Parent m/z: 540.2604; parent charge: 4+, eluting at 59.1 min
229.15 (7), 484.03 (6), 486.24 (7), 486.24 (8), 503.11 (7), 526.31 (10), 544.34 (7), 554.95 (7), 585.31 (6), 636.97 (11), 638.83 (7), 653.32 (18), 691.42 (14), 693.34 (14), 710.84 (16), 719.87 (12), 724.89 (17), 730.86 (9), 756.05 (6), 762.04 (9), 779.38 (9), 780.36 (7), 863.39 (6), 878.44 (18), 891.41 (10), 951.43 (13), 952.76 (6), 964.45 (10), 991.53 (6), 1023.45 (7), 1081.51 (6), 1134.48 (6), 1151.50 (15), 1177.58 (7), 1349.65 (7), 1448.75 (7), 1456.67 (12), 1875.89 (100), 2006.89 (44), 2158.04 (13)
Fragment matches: y17+++ 653.32 | p 2158.04 | y8 964.45 | y4 486.24 | b10 1081.51 | y5 585.31 | y7 863.39
Best match: SISEHLEVGEITDYVSSHR [probable]
Modifications: none; Molecular formula: C92H144N26O34; Monoisotopic mass: 2157.0338 Da; Precursor mass error: -9.9 ppm; Explained intensity: 13%; Species: Cuniculiplasma divulgatum; Order taken from the database: S1-I2, S3-E10, D13-Y14, S16-R19

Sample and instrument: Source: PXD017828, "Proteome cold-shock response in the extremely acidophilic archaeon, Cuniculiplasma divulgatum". Species of origin: Cuniculiplasma divulgatum. Sample details: strain: S5 (JCM 30642T); material: cells; medium: modified DSMZ medium 88. Protein digestion was performed with trypsin.